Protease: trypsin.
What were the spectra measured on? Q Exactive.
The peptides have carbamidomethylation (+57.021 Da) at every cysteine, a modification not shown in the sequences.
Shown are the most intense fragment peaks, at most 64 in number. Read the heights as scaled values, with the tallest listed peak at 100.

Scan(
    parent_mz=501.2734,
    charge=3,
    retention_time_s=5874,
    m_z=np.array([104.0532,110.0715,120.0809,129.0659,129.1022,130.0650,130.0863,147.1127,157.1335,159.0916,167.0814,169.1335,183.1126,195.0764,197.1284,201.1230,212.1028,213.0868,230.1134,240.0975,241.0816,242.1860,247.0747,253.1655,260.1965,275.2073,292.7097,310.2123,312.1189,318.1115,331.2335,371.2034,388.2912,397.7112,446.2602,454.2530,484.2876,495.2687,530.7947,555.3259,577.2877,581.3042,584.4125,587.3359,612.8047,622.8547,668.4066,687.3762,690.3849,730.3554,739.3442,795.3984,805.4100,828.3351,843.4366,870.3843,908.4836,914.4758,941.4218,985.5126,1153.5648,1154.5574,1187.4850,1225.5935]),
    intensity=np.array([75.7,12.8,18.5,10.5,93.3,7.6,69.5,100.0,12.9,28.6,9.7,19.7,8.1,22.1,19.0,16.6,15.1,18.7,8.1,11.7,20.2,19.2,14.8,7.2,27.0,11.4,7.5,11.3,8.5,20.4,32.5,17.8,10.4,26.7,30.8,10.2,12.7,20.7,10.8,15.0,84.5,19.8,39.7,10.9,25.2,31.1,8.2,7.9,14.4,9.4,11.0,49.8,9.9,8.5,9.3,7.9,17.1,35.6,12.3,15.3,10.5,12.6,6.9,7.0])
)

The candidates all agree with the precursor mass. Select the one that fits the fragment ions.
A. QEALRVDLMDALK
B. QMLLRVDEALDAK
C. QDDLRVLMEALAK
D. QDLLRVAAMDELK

A - QEALRVDLMDALK. Matched ions (b and y): 10 for A, 4 for B, 3 for C and 3 for D.

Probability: 99%
Peak assignments: imm M at 104.0532; y1-H2O at 129.1022; y1-NH3 at 130.0863; y1 at 147.1127; a2 at 230.1134; b2-H2O at 240.0975; b2-NH3 at 241.0816; y2-H2O at 242.1860; int(MD) at 247.0747; y2 at 260.1965; b3-NH3 at 312.1189; int(MDA) at 318.1115; y3 at 331.2335; int(RVD) at 371.2034; b7-H2O++ at 397.7112; y4 at 446.2602; b8-H2O++ at 454.2530; int(LRVD) at 484.2876; precursor-H2O+++ at 495.2687; y9++ at 530.7947; b10-H2O++ at 577.2877; b5-NH3 at 581.3042; y10++ at 587.3359; b11-H2O++ at 612.8047; y11++ at 622.8547; y12++ at 687.3762; y6 at 690.3849; b7-NH3 at 795.3984; y7 at 805.4100; b8-NH3 at 908.4836; b10-H2O at 1153.5648; b10-NH3 at 1154.5574; b11-NH3 at 1225.5935